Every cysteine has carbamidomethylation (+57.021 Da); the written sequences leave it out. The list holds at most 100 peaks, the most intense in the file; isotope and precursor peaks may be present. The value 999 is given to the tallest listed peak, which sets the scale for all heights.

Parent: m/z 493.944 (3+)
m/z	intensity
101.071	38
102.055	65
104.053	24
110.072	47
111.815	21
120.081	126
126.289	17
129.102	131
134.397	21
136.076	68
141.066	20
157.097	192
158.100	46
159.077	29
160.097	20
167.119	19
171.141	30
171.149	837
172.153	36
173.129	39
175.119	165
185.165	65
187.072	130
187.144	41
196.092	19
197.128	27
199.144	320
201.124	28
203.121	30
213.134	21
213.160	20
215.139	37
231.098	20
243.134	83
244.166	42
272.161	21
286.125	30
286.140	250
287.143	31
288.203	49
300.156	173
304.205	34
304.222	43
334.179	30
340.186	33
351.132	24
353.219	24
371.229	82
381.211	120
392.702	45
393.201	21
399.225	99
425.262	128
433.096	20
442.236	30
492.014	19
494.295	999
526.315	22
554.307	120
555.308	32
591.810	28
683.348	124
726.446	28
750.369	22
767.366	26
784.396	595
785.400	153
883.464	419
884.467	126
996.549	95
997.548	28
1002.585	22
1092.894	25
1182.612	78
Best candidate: VVVGEIVTEEHLR
Confidence: very high
Modifications: none | Molecular formula: C65H110N18O21 | Share of listed intensity explained: 70% | Protein match: Microtubule-associated protein 1B (MAP1B, P46821) | Organism: Homo sapiens | Specificity: one end was not made by the enzyme
Peak identities: 175.119 = y1 | 288.203 = y2 | 425.262 = y3 | 213.134 = y3++ | 554.307 = y4 | 683.348 = y5 | 784.396 = y6 | 392.702 = y6++ | 883.464 = y7 | 442.236 = y7++ | 996.549 = y8 | 1182.612 = y10 | 591.810 = y10++ | 199.144 = b2 | 767.366 = y6-NH3 | 171.149 = a2 | 129.102 = internal-VG-CO | 157.097 = internal-VG | 159.077 = internal-GE-CO | 173.129 = internal-VT-CO | 185.165 = internal-IV-CO | 187.072 = internal-GE | 201.124 = internal-VT | 213.160 = internal-IV | 215.139 = internal-EI-CO | 231.098 = internal-TE | 243.134 = internal-EI | 286.140 = internal-VGE | 300.156 = internal-GEI | 399.225 = internal-VGEI | 102.055 = Imm-E | 110.072 = Imm-H | 158.100 = internal-VG isotope | 172.153 = a2 isotope | 287.143 = internal-VGE isotope | 393.201 = y6++ isotope | 555.308 = y4 isotope | 785.400 = y6 isotope | 884.467 = y7 isotope | 997.548 = y8 isotope

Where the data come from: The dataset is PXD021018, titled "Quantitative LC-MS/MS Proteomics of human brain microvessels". Sample species: Homo sapiens. Label-free quantitative proteomics of microvessels isolated from human brain samples to measure drug-metabolizing enzymes, transporters and other proteins for use in physiologically based pharmacokinetic models. The samples are individual donor brains. Recorded for this sample: material: brain microvessels; extract: tryptic peptides (FASP). Proteins were subjected to digestion with trypsin. The spectra come from Q Exactive HF, and fragmentation was by HCD.